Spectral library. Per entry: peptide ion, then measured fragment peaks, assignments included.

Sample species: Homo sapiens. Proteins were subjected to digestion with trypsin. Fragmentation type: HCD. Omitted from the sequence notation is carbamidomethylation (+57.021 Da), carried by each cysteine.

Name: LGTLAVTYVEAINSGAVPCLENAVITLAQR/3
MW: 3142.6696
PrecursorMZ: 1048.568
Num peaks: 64
175.120 29 y1
184.072 41 NS-18 internal
202.083 28 NS internal
228.135 17 IN internal
230.097 34 PC-28 internal
254.150 22 b3-18
258.091 109 PC internal
259.106 22 NSG internal
272.161 28 b3
280.166 20
303.178 33 y2
330.141 37 NSGA internal
343.199 18 GTLA internal
371.176 60 PCL internal
374.216 106 y3
429.211 18
438.272 30 b5-18
442.266 23
456.283 47 b5
487.300 55 y4
500.218 89 PCLE internal
537.340 52 b6-18
555.351 71 b6
559.810 23
564.269 22
588.347 163 y5
597.235 21
614.262 29 PCLEN internal
616.351 24
638.388 33 b7-18
656.398 28 b7
668.271 31
677.350 25
685.299 82 PCLENA internal
701.431 179 y6
707.883 31
716.890 17
734.382 31 y13-17(2+)
736.394 26
742.899 337 y13(2+)
767.341 17
784.368 42
791.393 17
792.437 27 y14(2+)
792.933 29 y14(2+)+i
800.500 149 y7
801.450 53 b8-18
819.464 52 b8
871.538 74 y8
900.519 38 b9-18
918.530 42 b9
985.580 140 y9
1029.563 23 b10-18
1100.600 66 b11-18
1114.624 141 y10
1118.611 127 b11
1213.688 27 b12-18
1227.709 110 y11
1231.696 53 b12
1387.739 46 y12
1467.767 53 y13-17
1484.792 999 y13
1560.824 18 b16
1583.859 24 y14
Match confidence: confident